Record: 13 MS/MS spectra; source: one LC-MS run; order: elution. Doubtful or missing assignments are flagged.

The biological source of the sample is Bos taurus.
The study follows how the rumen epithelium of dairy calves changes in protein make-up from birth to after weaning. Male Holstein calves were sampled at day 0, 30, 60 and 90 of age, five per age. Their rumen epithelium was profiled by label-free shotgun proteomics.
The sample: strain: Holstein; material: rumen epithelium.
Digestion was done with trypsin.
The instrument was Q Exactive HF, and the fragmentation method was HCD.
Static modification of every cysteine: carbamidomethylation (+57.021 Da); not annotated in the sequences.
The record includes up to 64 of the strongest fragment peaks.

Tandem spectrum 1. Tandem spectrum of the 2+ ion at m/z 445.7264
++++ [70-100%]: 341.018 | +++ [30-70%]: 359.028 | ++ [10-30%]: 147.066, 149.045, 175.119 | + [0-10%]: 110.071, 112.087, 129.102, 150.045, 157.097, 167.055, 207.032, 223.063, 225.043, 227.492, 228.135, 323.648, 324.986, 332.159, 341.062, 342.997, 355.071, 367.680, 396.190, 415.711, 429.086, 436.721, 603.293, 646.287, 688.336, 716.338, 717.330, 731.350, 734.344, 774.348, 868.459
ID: unidentified
Observed mass: 889.438 Da

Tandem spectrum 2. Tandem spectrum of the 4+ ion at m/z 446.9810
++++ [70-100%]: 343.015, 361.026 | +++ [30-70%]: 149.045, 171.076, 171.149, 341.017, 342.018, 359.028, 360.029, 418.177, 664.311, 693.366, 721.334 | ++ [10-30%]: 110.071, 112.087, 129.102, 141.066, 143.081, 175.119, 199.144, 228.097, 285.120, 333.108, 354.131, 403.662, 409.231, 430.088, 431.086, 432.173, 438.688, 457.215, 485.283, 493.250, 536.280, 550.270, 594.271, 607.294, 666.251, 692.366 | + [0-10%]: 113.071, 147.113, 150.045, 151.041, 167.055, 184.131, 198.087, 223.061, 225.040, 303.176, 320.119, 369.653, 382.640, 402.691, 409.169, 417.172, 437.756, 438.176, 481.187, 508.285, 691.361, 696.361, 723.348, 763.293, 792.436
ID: none found
Observed mass: 1783.895 Da

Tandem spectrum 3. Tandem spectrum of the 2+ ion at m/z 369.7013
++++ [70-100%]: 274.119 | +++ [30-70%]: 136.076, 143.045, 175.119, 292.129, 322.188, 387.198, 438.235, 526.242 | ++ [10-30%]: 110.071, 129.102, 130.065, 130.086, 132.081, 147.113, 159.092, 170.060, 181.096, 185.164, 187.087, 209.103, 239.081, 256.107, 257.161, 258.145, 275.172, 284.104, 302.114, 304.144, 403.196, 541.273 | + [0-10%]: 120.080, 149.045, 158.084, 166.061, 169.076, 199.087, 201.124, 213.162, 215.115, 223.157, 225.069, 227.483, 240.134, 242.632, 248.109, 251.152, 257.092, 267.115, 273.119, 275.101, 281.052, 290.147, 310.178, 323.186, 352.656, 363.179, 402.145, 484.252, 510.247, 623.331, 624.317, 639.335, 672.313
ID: no peptide assigned
Observed mass: 737.388 Da

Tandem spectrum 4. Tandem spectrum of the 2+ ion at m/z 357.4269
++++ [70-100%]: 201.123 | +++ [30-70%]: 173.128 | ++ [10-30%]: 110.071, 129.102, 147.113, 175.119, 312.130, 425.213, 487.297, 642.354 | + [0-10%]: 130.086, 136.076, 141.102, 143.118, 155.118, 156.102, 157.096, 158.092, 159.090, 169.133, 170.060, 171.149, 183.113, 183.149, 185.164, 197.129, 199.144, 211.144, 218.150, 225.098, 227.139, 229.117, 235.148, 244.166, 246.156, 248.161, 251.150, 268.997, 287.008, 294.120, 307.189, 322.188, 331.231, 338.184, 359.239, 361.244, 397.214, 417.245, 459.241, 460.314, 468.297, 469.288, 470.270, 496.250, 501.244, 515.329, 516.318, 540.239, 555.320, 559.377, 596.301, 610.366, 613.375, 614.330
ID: no peptide assigned
Observed mass: 712.839 Da

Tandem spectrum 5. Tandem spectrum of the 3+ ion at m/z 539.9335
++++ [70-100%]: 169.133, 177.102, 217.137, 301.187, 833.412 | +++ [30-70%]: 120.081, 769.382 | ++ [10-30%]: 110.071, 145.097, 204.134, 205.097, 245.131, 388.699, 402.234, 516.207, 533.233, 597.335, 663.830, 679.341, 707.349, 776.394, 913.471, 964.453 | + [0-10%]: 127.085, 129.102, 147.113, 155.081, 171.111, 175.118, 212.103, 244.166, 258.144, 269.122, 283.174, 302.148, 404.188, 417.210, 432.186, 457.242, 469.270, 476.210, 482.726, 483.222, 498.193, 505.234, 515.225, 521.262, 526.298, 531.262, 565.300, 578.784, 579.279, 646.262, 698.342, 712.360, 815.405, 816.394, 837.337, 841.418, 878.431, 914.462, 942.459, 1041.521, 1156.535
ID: no confident match
Observed mass: 1616.779 Da

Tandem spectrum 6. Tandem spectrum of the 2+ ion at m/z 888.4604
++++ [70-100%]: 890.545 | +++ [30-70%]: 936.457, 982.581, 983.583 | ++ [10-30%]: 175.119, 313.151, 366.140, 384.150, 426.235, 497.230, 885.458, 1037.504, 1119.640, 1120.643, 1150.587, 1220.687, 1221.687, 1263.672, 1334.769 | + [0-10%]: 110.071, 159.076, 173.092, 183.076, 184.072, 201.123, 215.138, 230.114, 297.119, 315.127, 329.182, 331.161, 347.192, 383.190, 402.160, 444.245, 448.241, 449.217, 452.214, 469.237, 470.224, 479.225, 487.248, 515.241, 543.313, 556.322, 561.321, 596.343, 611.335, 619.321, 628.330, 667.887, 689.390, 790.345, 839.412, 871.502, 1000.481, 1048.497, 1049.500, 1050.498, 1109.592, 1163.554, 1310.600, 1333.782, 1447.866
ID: no reliable match
Observed mass: 1774.906 Da

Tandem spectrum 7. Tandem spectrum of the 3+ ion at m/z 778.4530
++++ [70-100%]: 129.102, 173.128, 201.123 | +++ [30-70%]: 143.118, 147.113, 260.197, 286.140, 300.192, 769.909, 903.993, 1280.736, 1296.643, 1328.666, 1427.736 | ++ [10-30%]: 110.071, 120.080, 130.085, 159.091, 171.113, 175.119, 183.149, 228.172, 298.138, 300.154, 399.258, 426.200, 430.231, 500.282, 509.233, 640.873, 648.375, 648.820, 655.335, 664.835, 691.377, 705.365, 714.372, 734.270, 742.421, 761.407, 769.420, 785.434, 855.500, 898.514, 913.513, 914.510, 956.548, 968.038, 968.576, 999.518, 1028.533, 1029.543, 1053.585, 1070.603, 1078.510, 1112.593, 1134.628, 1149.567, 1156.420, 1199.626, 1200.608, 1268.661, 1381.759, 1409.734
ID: not identified
Observed mass: 2332.337 Da

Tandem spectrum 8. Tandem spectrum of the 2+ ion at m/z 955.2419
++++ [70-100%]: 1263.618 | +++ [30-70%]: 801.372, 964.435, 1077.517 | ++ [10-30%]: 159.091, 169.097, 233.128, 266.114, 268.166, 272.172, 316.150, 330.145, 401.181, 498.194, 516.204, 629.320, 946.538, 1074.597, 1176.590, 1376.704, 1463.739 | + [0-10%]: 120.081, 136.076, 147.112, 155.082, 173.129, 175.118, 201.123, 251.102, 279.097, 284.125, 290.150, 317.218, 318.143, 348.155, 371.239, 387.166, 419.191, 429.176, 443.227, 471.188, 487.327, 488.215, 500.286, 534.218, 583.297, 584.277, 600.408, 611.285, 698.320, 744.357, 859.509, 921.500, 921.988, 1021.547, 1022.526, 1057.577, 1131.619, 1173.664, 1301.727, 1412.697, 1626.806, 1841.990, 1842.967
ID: no reliable match
Observed mass: 1908.469 Da
Several fragments fit a peptide of similar m/z: EGPYSISVLYGDEEVPR (2+, m/z 955.46): y1 175.118, y2 272.172, b3 284.125, y3 371.239, y4 500.286, b5 534.218, y6 744.357, y7 801.372, y8 964.435, y9 1077.517, y10 1176.590, y11 1263.618, y12 1376.704, y13 1463.739, y14 1626.806

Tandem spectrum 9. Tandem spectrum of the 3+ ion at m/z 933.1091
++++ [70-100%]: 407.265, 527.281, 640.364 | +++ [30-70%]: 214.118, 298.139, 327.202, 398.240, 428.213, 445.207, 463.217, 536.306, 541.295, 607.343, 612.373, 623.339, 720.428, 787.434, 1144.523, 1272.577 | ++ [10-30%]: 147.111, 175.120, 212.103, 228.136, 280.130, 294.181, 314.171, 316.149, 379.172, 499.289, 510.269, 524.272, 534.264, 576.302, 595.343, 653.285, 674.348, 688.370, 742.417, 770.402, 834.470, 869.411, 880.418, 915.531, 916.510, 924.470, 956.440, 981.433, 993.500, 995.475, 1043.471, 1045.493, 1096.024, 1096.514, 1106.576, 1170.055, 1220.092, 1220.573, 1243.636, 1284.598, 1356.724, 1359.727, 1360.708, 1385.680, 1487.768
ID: none found
Observed mass: 2796.305 Da

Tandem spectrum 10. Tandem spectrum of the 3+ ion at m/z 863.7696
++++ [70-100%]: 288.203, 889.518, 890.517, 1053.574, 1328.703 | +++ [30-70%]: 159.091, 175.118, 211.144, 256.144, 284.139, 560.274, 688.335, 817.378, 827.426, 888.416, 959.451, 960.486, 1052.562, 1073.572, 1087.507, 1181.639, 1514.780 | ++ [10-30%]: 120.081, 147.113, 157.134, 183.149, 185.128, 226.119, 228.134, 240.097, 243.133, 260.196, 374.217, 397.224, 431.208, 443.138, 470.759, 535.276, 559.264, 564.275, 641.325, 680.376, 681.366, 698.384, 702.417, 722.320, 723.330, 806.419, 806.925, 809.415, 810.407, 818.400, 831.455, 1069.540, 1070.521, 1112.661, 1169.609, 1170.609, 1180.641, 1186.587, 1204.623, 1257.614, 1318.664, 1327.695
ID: AIEAANAYSSILQAVQAAEGAADQAR
Estimated probability: 0.99
Precursor error: +1.5 ppm; Bonds covered: 14 of 25; Taxon: Bos taurus; Observed mass: 2588.287 Da; Order not fixed by the main ion series: A1-I2, E3-A7, Y8-S10, G20-A21, A22-D23, Q24-A25
Assigned peaks:
* 688.335 = y7
* 888.416 = y9
* 959.451 = y10
* 1087.507 = y11
* 817.378 = y8
* 560.274 = y5
* 175.118 = y1
* 157.134 = a2
* 806.925 = y16++ M+1
* 1186.587 = y12
* 806.419 = y16++
* 1204.623 = b12
* 641.325 = b7
* 185.128 = b2
* 374.217 = y3
* 1257.614 = y13

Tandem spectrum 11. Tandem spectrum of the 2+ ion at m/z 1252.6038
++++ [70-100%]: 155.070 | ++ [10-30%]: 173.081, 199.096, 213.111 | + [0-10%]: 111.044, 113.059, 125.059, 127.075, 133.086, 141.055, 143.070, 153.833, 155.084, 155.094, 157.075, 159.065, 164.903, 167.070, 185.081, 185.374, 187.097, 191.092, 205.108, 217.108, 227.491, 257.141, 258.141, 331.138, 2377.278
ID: not identified
Observed mass: 2503.193 Da

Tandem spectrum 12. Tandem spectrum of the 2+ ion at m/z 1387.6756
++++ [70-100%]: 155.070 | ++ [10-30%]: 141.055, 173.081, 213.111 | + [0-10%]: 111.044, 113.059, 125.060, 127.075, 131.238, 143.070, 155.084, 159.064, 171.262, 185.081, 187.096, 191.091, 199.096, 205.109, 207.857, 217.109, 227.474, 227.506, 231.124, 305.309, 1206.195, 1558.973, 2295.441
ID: unassigned
Observed mass: 2773.337 Da

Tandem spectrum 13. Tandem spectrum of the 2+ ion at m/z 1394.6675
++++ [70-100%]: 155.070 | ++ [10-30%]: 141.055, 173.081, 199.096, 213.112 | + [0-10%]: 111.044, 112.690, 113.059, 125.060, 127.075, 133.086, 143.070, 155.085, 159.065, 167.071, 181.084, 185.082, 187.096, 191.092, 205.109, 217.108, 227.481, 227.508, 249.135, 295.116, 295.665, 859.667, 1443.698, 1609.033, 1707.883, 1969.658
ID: none found
Observed mass: 2787.320 Da